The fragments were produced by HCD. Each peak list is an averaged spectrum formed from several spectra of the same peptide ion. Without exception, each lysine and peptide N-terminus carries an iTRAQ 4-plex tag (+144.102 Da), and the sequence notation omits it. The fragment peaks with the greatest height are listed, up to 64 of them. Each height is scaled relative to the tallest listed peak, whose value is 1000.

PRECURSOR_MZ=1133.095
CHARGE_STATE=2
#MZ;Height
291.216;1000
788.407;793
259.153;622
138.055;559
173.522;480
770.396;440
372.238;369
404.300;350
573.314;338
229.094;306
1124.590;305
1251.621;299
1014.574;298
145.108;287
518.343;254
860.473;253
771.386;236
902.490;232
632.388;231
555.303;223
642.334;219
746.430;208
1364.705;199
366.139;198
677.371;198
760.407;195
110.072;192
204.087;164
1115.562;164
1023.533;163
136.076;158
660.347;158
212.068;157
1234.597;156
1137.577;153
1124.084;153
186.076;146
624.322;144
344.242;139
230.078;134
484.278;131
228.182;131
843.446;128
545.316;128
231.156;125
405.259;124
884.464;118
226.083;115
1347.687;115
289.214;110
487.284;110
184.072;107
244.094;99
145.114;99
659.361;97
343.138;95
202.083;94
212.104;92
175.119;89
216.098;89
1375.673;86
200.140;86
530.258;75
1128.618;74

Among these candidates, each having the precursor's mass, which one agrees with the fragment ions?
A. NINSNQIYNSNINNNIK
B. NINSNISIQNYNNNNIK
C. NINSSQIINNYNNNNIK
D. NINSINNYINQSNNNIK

NINSSQIINNYNNNNIK, candidate C.

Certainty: very high
Explained peaks:
y1+ 291.216
y2+ 404.300
y3+ 518.343
y4+ 632.388
y5+ 746.430
y6+ 860.473
y7+ 1023.533
y8+ 1137.577
y9+ 1251.621
y10+ 1364.705
b1+ 259.153
b2+ 372.238
b4+ 573.314
b5+ 660.347
b6+ 788.407
b8+ 1014.574
b9+ 1128.618
y6-NH3+ 843.446
y9-NH3+ 1234.597
y10-NH3+ 1347.687
b4-H2O+ 555.303
b5-H2O+ 642.334
b6-H2O+ 770.396
b7-NH3+ 884.464
a1+ 231.156
a2+ 344.242
a4+ 545.316
a6+ 760.407
p-H2O++ 1124.084
p-NH3++ 1124.590
internal NS-H2O 184.072
internal NS 202.083
internal SQ 216.098
internal NN 229.094
internal NNN 343.138
imm Y 136.076
tag ion 145.108